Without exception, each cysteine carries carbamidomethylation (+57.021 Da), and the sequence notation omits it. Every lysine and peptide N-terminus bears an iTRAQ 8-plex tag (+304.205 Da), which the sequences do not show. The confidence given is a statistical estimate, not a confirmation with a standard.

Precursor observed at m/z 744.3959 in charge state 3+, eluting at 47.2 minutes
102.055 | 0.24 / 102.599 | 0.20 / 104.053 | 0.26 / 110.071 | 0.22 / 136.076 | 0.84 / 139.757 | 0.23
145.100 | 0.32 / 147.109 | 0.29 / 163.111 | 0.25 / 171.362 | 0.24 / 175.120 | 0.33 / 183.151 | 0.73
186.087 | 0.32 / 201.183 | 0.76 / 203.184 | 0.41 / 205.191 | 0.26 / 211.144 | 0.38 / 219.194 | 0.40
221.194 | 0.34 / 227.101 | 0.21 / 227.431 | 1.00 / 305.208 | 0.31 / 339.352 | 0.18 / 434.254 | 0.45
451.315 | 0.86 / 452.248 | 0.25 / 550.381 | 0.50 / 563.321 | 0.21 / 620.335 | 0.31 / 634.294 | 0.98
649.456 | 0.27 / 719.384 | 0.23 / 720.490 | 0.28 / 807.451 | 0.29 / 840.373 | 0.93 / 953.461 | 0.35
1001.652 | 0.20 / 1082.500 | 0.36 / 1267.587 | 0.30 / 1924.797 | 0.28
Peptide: EM(+15.99)SGDLEQGMLAVVK
Probability correct: 99%
Mods: oxidation on M2
Elemental formula: C81[13C]14H163N23[15N]2O31S2
Theoretical neutral mass: 2230.1799 Da
Intensity explained: 30%
Cleavages seen: 9 of 14
Neutral mass: 2230.166 Da
Peaks accounted for:
y1	451.315
y2	550.381
y3	649.456
y4	720.490
b1	434.254
b5	840.373
b6	953.461
b7	1082.500
b9	1267.587
imm(E)	102.055
imm(M)	104.053

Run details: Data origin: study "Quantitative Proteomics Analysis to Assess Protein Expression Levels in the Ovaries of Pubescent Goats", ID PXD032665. This one is from Capra hircus. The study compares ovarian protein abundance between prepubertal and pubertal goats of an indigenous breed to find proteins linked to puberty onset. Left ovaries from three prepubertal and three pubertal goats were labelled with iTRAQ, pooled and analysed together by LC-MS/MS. Recorded for this sample: strain: Anhui white goat; material: ovary; itraq mix: prepubertal and pubertal ovaries. Proteolytic enzyme: trypsin. Acquired on Q Exactive HF.